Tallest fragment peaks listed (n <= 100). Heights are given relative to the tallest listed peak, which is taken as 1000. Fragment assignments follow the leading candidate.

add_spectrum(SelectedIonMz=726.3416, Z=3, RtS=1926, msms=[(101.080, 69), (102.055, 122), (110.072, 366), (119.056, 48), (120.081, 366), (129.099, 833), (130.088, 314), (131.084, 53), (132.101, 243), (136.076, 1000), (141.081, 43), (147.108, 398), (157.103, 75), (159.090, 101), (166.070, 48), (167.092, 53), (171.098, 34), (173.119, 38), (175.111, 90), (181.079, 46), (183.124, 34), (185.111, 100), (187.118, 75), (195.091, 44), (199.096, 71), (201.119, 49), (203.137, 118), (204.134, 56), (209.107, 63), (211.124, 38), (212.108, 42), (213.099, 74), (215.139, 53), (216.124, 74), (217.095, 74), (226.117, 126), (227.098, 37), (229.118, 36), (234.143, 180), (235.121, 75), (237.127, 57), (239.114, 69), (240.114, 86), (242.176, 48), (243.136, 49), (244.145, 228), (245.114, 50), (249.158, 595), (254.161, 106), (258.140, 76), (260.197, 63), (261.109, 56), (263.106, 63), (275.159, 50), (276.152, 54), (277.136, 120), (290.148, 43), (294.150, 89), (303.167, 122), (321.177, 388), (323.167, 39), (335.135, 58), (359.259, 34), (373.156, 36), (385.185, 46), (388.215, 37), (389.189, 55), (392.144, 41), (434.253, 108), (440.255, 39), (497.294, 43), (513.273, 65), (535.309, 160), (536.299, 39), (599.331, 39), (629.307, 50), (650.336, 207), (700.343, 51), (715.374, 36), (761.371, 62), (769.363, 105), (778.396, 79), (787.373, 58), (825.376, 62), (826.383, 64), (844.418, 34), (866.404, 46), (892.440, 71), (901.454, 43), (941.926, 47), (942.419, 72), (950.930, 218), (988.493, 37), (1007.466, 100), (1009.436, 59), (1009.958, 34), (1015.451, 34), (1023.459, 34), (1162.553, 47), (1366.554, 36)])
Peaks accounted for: y2 +GK (204.134), y8 (901.454), y9 +S (988.493), y11 +SS (1162.553), b2 +HT (239.114), b6 (629.307), b7 +A (700.343), b8 +S (787.373), y1-NH3 (130.088), b8-H2O (769.363), b8-H2O++ (385.185), imm E (102.055), imm H (110.072), imm F (120.081)
Rank 1: HTFSGVASVESSSGEAFH[Carbamidomethyl]VGK
Conf.: low
Next best: HTFSGVASVESSSGE[Carbamidomethyl]AFHVGK [very low]
Observed mass: 2176.003 Da

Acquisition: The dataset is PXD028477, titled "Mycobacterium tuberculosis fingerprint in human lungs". Species listed for the study: Homo sapiens and Mycobacterium tuberculosis H37Rv. Sample details: material: exhaled breath condensate; extract: total protein, trypsin digest. The digest was prepared with trypsin. Source instrument: Q Exactive HF-X.